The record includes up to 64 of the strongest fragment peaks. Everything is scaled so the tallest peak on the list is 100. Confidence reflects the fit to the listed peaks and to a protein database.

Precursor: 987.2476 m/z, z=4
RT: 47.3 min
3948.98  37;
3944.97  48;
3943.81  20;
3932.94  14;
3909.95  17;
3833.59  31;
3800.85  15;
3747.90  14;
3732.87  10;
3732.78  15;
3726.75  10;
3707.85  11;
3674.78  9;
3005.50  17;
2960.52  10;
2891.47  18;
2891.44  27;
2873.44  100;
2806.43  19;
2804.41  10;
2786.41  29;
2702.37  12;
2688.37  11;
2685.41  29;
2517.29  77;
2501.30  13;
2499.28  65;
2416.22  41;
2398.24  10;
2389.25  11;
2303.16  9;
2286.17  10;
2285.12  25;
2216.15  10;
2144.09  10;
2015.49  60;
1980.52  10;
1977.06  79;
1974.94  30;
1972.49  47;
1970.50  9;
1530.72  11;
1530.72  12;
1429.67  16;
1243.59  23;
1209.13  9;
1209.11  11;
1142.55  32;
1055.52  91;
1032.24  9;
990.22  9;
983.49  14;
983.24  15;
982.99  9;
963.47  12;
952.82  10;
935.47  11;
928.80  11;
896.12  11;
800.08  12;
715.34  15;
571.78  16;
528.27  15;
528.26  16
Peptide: LRPC[+57.0215]NTTVPGAPTVSGITHNAASITWTSPGDTTYFVR, probability 60%
Peak identities: 1055.52 y9; 528.26 y9(2+); 1142.55 y10; 571.78 y10(2+); 1243.59 y11; 1429.67 y12; 715.34 y12(2+); 1530.72 y13; 2216.15 b22; 2303.16 b23; 2416.22 b24; 2517.29 b25; 2804.41 b27; 935.47 b27(3+); 2891.44 b28; 2285.12 b23-H2O; 2398.24 b24-H2O; 2499.28 b25-H2O; 2786.41 b27-H2O; 2873.44 b28-H2O; 982.99 prec-NH3(4+); 983.24 prec-NH3(4+) isotope; 983.49 prec-NH3(4+) 2nd isotope

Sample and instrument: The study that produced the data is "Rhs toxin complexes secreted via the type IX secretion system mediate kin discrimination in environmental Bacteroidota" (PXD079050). The sample is from Chryseobacterium nematophagum. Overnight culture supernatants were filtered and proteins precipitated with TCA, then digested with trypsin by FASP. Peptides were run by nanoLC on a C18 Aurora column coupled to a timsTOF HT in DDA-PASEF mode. Experimental condition: material: culture supernatant (secreted proteins); genotype: wild type; time: overnight culture; extract: TCA precipitation. The digest was prepared with trypsin. What were the spectra measured on? timsTOF HT.